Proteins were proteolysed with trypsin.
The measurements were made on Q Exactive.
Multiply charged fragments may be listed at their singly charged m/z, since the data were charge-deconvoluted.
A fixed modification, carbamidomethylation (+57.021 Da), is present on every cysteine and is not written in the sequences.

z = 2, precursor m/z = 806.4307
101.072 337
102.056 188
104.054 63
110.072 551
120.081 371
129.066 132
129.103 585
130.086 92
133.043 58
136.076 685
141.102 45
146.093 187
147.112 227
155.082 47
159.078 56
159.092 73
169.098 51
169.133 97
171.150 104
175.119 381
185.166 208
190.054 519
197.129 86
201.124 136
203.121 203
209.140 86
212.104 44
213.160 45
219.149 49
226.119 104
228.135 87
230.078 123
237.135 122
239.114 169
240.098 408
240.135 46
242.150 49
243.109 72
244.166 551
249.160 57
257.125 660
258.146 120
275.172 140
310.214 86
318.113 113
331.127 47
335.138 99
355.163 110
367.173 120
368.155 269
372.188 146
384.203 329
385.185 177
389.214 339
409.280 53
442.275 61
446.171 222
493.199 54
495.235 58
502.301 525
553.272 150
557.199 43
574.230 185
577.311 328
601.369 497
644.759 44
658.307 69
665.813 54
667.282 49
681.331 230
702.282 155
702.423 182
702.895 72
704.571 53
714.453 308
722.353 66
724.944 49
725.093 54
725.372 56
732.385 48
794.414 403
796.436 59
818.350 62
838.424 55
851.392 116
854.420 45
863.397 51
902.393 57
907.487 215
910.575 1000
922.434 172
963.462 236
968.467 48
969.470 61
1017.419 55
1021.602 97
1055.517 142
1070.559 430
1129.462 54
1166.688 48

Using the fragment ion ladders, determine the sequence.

A precursor at m/z 806.4307 with charge 2+ means a neutral mass of 1610.847 Da.

The y series is read from the C-terminus and starts from water plus a proton (19.018):
y1 147.112: +128.094 = K
y2 275.172: +128.060 = Q
y3 389.214: +114.042 = N
y4 502.301: +113.087 = L/I
y5 601.369: +99.068 = V
y6 714.453: +113.084 = L/I
y8 910.575: +196.122 = maybe P + V; order not shown
y10 1166.688: +256.113 = possibly Q + Q
Gap between the last y ion and the whole peptide (MH+): 445.17 = a stretch that the mass alone does not identify

Starting from a proton (1.007), the b series reads from the N-terminus:
b1 190.054: +189.047 = M(+15.99) with the terminal +42.01
b2 318.113: +128.059 = Q
b3 446.171: +128.058 = Q
b4 574.230: +128.059 = Q
b5 702.282: +128.052 = Q

That gives [+42.0106]-M[+15.9949]QQQQ[196.122 Da]LVLNQK; these steps do not settle the rest. Read L as L or I.

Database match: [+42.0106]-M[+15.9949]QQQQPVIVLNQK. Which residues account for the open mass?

196.122: PV, 196.121 by calculation
Calculated mass 1610.845 Da; observed 1610.847 Da.

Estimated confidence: almost certain
Fragment assignments: 147.112 -> y1+, 275.172 -> y2+, 389.214 -> y3+, 502.301 -> y4+, 601.369 -> y5+, 714.453 -> y6+, 910.575 -> y8+, 1166.688 -> y10+, 190.054 -> b1+, 318.113 -> b2+, 446.171 -> b3+, 574.230 -> b4+, 702.282 -> b5+, 129.103 -> y1-H2O+, 130.086 -> y1-NH3+, 258.146 -> y2-NH3+, 372.188 -> y3-NH3+, 1021.602 -> y9-NH3+, 557.199 -> b4-NH3+, 310.214 -> internal PVI, 385.185 -> internal QQQ, 409.280 -> internal PVIV, 101.072 -> imm(Q), 104.054 -> imm(M)